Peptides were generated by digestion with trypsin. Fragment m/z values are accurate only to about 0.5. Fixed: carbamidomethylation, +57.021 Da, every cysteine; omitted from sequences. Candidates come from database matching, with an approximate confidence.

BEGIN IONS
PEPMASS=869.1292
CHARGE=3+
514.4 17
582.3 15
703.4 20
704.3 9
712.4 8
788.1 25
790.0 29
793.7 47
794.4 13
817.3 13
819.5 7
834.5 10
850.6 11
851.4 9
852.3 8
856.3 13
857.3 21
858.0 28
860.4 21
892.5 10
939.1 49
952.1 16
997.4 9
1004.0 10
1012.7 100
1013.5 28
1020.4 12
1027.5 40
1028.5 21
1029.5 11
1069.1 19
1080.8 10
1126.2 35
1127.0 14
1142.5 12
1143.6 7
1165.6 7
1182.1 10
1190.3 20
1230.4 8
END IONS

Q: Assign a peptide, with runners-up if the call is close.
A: ILQNLFYKPMSQDPNISNELIK
Match probability: 0.99
Runners-up: nothing close

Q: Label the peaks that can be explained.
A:
| m/z | ion |
|---|---|
| 514.4 | y9^2 |
| 582.3 | b5 |
| 703.4 | y6 |
| 704.3 | y6 iso1 |
| 790.0 | b13^2 |
| 793.7 | y14^2 or y20^3 |
| 857.3 | y15^2 |
| 892.5 | b7 |
| 939.1 | y16^2 |
| 952.1 | b16^2 |
| 1012.7 | y17^2 |
| 1020.4 | b8 |
| 1027.5 | y9 |
| 1028.5 | y9 iso1 |
| 1069.1 | y18^2 |
| 1126.2 | y19^2 |
| 1142.5 | y10 |
| 1143.6 | y10 iso1 |
| 1190.3 | y20^2 |
| 1230.4 | b21^2 |

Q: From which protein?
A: Rho guanine nucleotide exchange factor 12 (A0A8W8LA03), residues 994 to 1015 (other genes whose proteins hold it: 3).

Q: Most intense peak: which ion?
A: The ion y17^2 accounts for m/z 1012.7: the last 17 residues (FYKPMSQDPNISNELIK), charge 2+.